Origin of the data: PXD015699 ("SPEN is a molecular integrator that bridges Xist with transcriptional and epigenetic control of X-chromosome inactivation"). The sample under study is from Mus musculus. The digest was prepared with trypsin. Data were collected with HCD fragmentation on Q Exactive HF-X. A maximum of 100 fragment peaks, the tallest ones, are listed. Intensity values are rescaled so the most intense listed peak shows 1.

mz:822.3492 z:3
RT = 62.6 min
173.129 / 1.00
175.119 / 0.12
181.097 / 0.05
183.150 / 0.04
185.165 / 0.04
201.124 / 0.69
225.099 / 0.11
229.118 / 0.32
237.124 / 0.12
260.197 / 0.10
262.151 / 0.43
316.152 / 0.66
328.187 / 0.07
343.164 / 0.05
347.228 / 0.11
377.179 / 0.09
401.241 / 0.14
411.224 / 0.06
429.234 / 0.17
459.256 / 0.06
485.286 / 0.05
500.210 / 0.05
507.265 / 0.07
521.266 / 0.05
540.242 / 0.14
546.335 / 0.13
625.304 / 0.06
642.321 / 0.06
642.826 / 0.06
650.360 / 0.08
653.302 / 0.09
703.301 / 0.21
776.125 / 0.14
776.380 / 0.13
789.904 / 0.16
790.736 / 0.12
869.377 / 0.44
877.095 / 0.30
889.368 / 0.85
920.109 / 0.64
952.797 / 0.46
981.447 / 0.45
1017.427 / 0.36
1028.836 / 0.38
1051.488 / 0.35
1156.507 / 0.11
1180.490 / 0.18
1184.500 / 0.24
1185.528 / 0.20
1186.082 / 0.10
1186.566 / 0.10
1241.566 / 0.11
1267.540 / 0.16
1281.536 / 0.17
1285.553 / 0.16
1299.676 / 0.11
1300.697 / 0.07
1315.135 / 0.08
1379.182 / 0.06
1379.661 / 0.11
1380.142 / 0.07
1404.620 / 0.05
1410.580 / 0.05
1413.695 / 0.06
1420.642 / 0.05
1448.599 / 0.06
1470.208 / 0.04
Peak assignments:
y1 175.119
y2 262.151
y3 377.179
y4 540.242
y5 703.301
y7 889.368
y8 1017.427
y9 1180.490
y10 1281.536
y11 1410.580
b5 653.302
b7 869.377
b9 1184.500
b10 1285.553
b11 1448.599
y8-H2O++ 500.210
b10-H2O 1267.540
a9 1156.507
Suggested sequence: GREFYSEWETYQGEYYDSR (very high)
PTMs: none; Elemental formula: C111H145N27O38; Monoisotopic mass: 2464.0244 Da; Intensity explained: 31%; Bonds covered: 12 of 18; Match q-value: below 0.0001; From protein: Msx2-interacting protein (Spen, Q62504); Organism: Mus musculus; Stretches of unproven order: G1-Y5, S6-E7, G13-E14